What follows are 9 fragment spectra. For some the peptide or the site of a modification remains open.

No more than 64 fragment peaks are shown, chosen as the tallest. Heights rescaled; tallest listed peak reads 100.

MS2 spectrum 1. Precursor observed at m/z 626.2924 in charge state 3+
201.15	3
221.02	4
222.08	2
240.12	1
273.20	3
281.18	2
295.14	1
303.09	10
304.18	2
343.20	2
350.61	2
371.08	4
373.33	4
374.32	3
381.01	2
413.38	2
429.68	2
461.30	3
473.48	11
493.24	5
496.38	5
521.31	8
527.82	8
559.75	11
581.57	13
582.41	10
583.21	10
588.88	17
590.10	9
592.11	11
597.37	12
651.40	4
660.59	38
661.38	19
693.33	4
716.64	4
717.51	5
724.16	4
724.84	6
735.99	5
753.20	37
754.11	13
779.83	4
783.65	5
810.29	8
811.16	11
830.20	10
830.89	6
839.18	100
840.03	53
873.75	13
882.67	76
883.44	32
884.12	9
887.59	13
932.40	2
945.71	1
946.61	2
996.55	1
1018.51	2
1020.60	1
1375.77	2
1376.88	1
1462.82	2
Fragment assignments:
- 201.15: b(2)+
- 273.20: y(4)++
- 303.09: y(2)+
- 373.33: b(4)+
- 473.48: y(8)++
- 559.75: b(12)++ or y(16)+++
- 581.57: y(10)++
- 588.88: y(17)+++
- 597.37: b(7)-H2O+
- 651.40: y(12)-H2O++
- 660.59: y(12)++ or y(5)+
- 724.84: y(13)++
- 753.20: y(14)++
- 810.29: y(15)++
- 830.20: y(16)-H2O++ or y(16)-NH3++
- 839.18: y(16)++
- 873.75: y(17)-H2O++ or y(17)-NH3++
- 882.67: y(17)++
- 932.40: b(10)+
Peptide call: ISGDGQGTTDGEVDKNQR
Confidence: 99%
Mods: none; Calculated monoisotopic mass: 1875.8559 Da; Mass error: -0.3 ppm; Intensity explained: 56%; Bonds covered: 9 of 17; Measured neutral mass: 1875.855 Da; Cleavage: one end was not made by the enzyme

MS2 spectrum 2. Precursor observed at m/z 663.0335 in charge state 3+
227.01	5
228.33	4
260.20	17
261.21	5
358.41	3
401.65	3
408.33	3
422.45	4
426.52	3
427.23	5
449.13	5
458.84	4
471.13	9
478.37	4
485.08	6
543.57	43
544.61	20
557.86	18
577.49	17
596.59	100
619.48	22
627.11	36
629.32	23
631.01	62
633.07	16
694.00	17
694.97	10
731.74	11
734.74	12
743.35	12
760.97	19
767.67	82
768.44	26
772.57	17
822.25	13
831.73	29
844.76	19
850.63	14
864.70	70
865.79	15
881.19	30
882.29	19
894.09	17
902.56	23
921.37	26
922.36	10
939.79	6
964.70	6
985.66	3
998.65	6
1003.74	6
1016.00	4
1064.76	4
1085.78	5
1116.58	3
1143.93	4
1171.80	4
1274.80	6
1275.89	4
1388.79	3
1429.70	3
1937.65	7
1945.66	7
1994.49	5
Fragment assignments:
- 227.01: b(2)+
- 260.20: y(2)+
- 543.57: y(9)++
- 629.32: y(11)++
- 631.01: y(16)+++
- 694.00: y(12)++
- 734.74: b(13)-H2O++
- 743.35: b(13)++
- 767.67: y(13)++
- 772.57: y(6)+
- 831.73: y(14)++
- 864.70: b(15)++
- 881.19: y(15)++
- 902.56: b(8)+
- 921.37: b(16)++
- 985.66: b(9)-H2O+
- 1003.74: b(9)+
- 1085.78: y(9)+
- 1116.58: b(10)+
Peptide call: [Delta:H(2)C(2)]-AEVKFEGDTLVNRIELK
Confidence: 85%
Mods: an acetaldehyde adduct on the N-terminus; Calculated monoisotopic mass: 1986.0786 Da; Mass error: +0.0 ppm; Intensity explained: 48%; Bonds covered: 13 of 16; From protein: Green fluorescent protein (GFP, P42212); Measured neutral mass: 1986.079 Da

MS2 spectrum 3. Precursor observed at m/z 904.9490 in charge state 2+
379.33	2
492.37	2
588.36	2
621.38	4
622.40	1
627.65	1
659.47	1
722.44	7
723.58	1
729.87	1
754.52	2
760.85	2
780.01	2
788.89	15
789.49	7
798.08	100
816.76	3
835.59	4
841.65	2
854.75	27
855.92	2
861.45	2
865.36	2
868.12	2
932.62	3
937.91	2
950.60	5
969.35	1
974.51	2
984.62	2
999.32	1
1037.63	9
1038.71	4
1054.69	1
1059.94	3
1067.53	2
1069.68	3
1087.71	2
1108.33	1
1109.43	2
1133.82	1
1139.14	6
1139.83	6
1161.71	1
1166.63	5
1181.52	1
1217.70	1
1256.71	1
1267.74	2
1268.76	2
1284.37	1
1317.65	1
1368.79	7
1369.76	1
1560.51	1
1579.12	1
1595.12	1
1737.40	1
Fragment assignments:
- 379.33: y(3)+
- 492.37: y(4)+
- 621.38: y(5)+
- 622.40: y(5)+ isotope
- 722.44: y(6)+
- 723.58: y(6)+ isotope
- 788.89: y(14)-H2O++
- 798.08: y(14)++
- 835.59: y(7)+
- 932.62: y(8)-H2O+
- 950.60: y(8)+
- 974.51: b(9)+
- 1037.63: y(9)+
- 1038.71: y(9)+ isotope
- 1069.68: b(10)-H2O+
- 1087.71: b(10)+
- 1166.63: y(10)+
- 1368.79: y(12)+
- 1369.76: y(12)+ isotope
Peptide call: LTPETTESDLTELFGR
Confidence: 99%
Mods: none; Calculated monoisotopic mass: 1807.8840 Da; Mass error: -0.3 ppm; Intensity explained: 63%; Bonds covered: 10 of 15; Measured neutral mass: 1807.883 Da; Cleavage: one end was not made by the enzyme

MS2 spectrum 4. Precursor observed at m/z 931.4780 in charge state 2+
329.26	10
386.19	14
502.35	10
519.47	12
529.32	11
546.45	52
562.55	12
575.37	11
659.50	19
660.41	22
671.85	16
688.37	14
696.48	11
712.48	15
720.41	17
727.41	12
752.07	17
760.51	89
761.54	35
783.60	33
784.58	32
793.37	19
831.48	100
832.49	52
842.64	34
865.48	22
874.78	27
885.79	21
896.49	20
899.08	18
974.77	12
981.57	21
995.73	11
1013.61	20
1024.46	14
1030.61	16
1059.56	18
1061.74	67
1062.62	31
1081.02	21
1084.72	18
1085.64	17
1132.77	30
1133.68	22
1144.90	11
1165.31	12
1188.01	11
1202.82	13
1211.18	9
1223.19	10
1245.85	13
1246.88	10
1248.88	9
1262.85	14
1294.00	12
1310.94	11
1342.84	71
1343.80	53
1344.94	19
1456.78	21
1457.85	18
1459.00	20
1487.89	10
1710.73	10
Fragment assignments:
- 329.26: y(3)+
- 386.19: y(4)+
- 502.35: b(4)-NH3+
- 519.47: b(4)+
- 529.32: y(5)-NH3+
- 546.45: y(5)+
- 659.50: y(6)+
- 712.48: b(6)-NH3+
- 760.51: y(7)+
- 761.54: y(7)+ isotope
- 783.60: b(7)-NH3+
- 793.37: y(15)++
- 831.48: y(8)+
- 832.49: y(8)+ isotope
- 1013.61: b(9)-NH3+
- 1030.61: b(9)+
- 1061.74: y(10)+
- 1062.62: y(10)+ isotope
- 1084.72: b(10)-NH3+
- 1132.77: y(11)+
- 1133.68: y(11)+ isotope
- 1202.82: b(11)+
- 1245.85: y(12)+
- 1246.88: y(12)+ isotope
- 1342.84: y(13)+
- 1343.80: y(13)+ isotope
- 1456.78: y(14)+
Peptide call: YLQNPLAMVATLC[Carbamidomethyl]GPGR with an M+1 precursor
Confidence: 99%
Mods: carbamidomethylation on C13; Calculated monoisotopic mass: 1859.9386 Da; Intensity explained: 59%; Bonds covered: 12 of 16; Measured neutral mass: 1860.941 Da (M+1 peak)

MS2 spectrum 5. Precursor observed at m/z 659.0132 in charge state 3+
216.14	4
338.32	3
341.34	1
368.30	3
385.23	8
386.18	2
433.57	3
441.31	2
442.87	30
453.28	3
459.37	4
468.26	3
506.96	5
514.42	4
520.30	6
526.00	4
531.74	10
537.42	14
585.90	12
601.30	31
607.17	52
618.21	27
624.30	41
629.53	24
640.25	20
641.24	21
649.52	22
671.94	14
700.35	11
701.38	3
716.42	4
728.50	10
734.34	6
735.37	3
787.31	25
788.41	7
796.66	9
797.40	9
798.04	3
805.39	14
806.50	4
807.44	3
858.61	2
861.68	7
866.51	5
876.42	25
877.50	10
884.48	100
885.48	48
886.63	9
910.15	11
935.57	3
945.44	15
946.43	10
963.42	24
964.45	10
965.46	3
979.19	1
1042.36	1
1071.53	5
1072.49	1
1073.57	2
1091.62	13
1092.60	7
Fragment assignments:
- 385.23: y(3)+
- 386.18: y(3)+ isotope
- 506.96: y(9)++
- 514.42: y(4)+
- 520.30: b(5)+
- 531.74: y(15)+++
- 537.42: b(11)-H2O++
- 585.90: y(11)++ or b(12)-H2O++
- 601.30: y(5)+
- 607.17: y(17)+++
- 629.53: b(13)-H2O++
- 671.94: y(13)++
- 700.35: y(6)+
- 701.38: y(6)+ isotope
- 716.42: b(7)-H2O+
- 728.50: y(14)++
- 734.34: b(7)+
- 735.37: b(7)+ isotope
- 787.31: b(8)-H2O+ or y(7)+
- 797.40: y(15)++
- 805.39: b(8)+
- 806.50: b(8)+ isotope
- 861.68: y(16)++
- 866.51: y(8)-H2O+
- 876.42: b(9)+
- 877.50: b(9)+ isotope
- 884.48: y(8)+
- 885.48: y(8)+ isotope
- 910.15: y(17)++
- 945.44: y(18)++ or b(10)-H2O+
- 963.42: b(10)+
- 964.45: b(10)+ isotope
- 1073.57: b(11)-H2O+
- 1091.62: b(11)+
- 1092.60: b(11)+ isotope
Peptide call: [Formyl]-GAPEHLTAASKPSVSEPLR
Confidence: 85%
Mods: formylation on the N-terminus; Calculated monoisotopic mass: 1974.0171 Da; Mass error: +0.4 ppm; Intensity explained: 69%; Bonds covered: 14 of 18; Measured neutral mass: 1974.018 Da

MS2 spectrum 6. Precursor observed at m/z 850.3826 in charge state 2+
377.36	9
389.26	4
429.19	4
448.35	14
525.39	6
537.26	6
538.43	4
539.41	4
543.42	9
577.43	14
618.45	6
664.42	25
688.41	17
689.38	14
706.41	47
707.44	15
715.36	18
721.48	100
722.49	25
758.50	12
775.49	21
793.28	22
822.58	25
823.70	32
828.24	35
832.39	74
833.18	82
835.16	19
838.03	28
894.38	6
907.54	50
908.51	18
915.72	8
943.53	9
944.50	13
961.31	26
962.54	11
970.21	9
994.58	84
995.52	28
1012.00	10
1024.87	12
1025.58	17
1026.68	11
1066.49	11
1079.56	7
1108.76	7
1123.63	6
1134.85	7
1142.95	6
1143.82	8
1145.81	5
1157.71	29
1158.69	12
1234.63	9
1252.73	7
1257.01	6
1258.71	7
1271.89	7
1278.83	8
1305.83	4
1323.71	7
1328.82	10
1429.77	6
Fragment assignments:
- 377.36: y(3)+
- 429.19: b(4)+
- 448.35: y(4)+
- 525.39: b(5)-H2O+
- 543.42: b(5)+
- 577.43: y(5)+
- 664.42: y(6)+
- 688.41: b(6)-H2O+
- 706.41: b(6)+
- 707.44: b(6)+ isotope
- 715.36: y(13)++
- 721.48: y(7)+
- 722.49: y(7)+ isotope
- 775.49: b(7)-H2O+
- 907.54: y(8)+
- 908.51: y(8)+ isotope
- 994.58: y(9)+
- 995.52: y(9)+ isotope
- 1123.63: b(10)+
- 1157.71: y(10)+
- 1158.69: y(10)+ isotope
- 1234.63: b(11)-H2O+
- 1252.73: b(11)+
- 1323.71: b(12)+
- 1328.82: y(12)+
- 1429.77: y(13)+
Peptide call: [Acetyl]-LDTGNYSWGSEATTR
Confidence: 80%
Measured neutral mass: 1698.751 Da

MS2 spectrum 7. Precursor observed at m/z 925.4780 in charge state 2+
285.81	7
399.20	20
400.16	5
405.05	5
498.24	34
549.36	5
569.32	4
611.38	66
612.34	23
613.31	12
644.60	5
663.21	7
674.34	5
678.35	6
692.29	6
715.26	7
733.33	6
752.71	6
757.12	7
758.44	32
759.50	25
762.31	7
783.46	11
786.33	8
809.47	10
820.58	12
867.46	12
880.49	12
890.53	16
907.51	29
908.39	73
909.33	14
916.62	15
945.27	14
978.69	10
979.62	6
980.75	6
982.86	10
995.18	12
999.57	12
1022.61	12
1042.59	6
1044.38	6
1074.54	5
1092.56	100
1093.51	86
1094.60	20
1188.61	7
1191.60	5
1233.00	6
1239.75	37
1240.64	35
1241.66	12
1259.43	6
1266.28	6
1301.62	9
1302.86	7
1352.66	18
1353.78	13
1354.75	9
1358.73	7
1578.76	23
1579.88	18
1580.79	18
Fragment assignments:
- 399.20: b(4)+
- 400.16: b(4)+ isotope
- 498.24: b(5)+
- 549.36: y(5)+
- 611.38: b(6)+
- 612.34: b(6)+ isotope
- 758.44: b(7)+
- 809.47: y(7)+
- 916.62: precursor-H2O++
- 1074.54: y(10)-H2O+
- 1092.56: y(10)+
- 1093.51: y(10)+ isotope
- 1188.61: b(11)+
- 1239.75: y(11)+
- 1240.64: y(11)+ isotope
- 1301.62: b(12)+
- 1352.66: y(12)+
- 1353.78: y(12)+ isotope
- 1358.73: b(13)+
- 1578.76: b(15)+
- 1579.88: b(15)+ isotope
Peptide call: [Formyl]-GAELVLFPEGFIGGYPR
Confidence: 90%
Mods: formylation on the N-terminus; Calculated monoisotopic mass: 1848.9410 Da; Mass error: +0.2 ppm; Intensity explained: 54%; Bonds covered: 9 of 16; Measured neutral mass: 1848.941 Da

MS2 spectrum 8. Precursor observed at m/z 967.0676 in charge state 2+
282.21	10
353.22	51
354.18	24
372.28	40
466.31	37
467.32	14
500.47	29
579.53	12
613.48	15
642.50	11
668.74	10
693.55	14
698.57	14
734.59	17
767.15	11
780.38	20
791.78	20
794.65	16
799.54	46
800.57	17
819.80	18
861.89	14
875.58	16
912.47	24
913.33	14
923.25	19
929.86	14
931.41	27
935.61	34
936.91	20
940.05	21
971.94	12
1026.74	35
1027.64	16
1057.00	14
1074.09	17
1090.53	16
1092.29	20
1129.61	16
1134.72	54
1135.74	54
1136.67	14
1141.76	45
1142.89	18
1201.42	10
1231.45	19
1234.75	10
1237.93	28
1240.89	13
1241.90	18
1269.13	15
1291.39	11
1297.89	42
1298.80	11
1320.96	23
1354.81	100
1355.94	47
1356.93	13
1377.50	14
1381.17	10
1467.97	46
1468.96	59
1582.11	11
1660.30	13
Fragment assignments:
- 282.21: b(3)+
- 353.22: b(4)+
- 372.28: y(4)+
- 466.31: b(5)+
- 467.32: b(5)+ isotope
- 500.47: y(5)+
- 579.53: b(6)+
- 613.48: y(6)+
- 693.55: b(8)+
- 734.59: y(14)++
- 799.54: y(7)+
- 800.57: y(7)+ isotope
- 912.47: y(8)+
- 913.33: y(8)+ isotope
- 1026.74: y(9)+
- 1027.64: y(9)+ isotope
- 1134.72: b(12)+
- 1141.76: y(10)+
- 1142.89: y(10)+ isotope
- 1240.89: y(11)+
- 1297.89: y(12)+
- 1298.80: y(12)+ isotope
- 1320.96: b(13)+
- 1354.81: y(13)+
- 1355.94: y(13)+ isotope
- 1467.97: y(14)+
Peptide call: [Delta:H(2)C(2)]-LAAAILGGVDNIWIKPGAK
Confidence: 90%
Mods: an acetaldehyde adduct on the N-terminus; Calculated monoisotopic mass: 1932.1197 Da; Mass error: +0.5 ppm; Intensity explained: 53%; Bonds covered: 13 of 18; Measured neutral mass: 1932.121 Da

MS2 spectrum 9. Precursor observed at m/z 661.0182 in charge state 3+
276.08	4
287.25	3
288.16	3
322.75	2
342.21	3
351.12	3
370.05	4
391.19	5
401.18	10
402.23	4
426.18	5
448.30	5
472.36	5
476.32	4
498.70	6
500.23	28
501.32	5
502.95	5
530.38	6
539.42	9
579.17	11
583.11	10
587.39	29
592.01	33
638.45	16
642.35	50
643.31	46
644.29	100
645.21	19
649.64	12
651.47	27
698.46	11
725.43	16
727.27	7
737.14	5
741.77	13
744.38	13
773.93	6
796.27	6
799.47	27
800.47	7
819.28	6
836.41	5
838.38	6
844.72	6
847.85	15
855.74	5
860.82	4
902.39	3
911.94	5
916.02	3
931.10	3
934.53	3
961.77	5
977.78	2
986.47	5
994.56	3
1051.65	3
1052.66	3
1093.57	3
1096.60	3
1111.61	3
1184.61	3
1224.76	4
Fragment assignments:
- 276.08: y(2)+
- 287.25: b(2)+
- 391.19: y(3)+
- 401.18: b(3)+
- 500.23: b(4)+
- 501.32: b(4)+ isotope
- 587.39: y(5)+
- 592.01: y(11)++
- 642.35: a(6)+
- 644.29: y(6)+
- 645.21: y(6)+ isotope
- 741.77: y(14)++
- 799.47: b(7)+
- 800.47: b(7)+ isotope
- 847.85: y(16)++
- 986.47: y(9)+
- 1093.57: b(10)-NH3+
Peptide call: [Delta:H(2)C(2)]-IFNVLGEPVDNLGPVDTR
Confidence: 85%
Mods: an acetaldehyde adduct on the N-terminus; Calculated monoisotopic mass: 1980.0316 Da; Mass error: +0.6 ppm; Intensity explained: 52%; Bonds covered: 9 of 17; From protein: ATP synthase subunit beta, chloroplastic (atpB, P19366); Measured neutral mass: 1980.033 Da

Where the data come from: Species: Arabidopsis thaliana. The peptides come from proteins digested with trypsin. Acquired on LTQ Orbitrap Velos. Fragment masses are of low resolution, good to about 0.5 m/z.